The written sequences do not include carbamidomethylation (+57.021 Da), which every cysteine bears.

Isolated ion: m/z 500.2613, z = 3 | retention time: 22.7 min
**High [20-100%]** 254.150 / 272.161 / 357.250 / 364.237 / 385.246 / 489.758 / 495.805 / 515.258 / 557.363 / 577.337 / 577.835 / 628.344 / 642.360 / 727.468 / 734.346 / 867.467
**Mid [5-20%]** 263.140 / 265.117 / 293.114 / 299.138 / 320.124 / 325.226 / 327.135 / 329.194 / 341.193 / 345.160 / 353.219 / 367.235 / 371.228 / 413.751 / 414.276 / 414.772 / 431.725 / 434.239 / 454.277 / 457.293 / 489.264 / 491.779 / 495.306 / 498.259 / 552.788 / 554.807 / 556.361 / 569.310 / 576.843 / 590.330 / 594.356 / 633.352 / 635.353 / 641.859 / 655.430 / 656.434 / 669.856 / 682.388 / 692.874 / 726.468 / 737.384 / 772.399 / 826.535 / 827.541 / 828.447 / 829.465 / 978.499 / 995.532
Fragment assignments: b3+ (320.124) | y3+ (341.193) | y8++ (434.239) | y4+ (454.277) | y9-H2O++ (489.264) | y9-NH3++ (489.758) | y9++ (498.259) | y10++ (554.807) | y5+ (569.310) | y11++ (590.330) | y6+ (682.388) | y8+ (867.467) | y9-NH3+ (978.499) | y9+ (995.532)
Call: GDFAIQGQLDLHGK [99%]
PTMs: none | Formula: C66H103N19O21 | Calculated monoisotopic mass: 1497.7576 Da | Precursor mass error: +3.0 ppm | Cleavages seen: 8 of 13 | From protein: Smr domain protein (MXAN_3030, Q1D7Y4) | Species: Myxococcus xanthus | Neutral mass: 1497.762 Da | Residues the ladder does not order: G1-F3, G7-Q8, H12-K14

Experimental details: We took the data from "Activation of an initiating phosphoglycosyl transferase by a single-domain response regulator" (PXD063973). Taxon: Myxococcus xanthus DK 1622. The sample: strain: DK1622 background; material: cells. enzyme=trypsin. Run on Orbitrap Exploris 480, fragmented with HCD.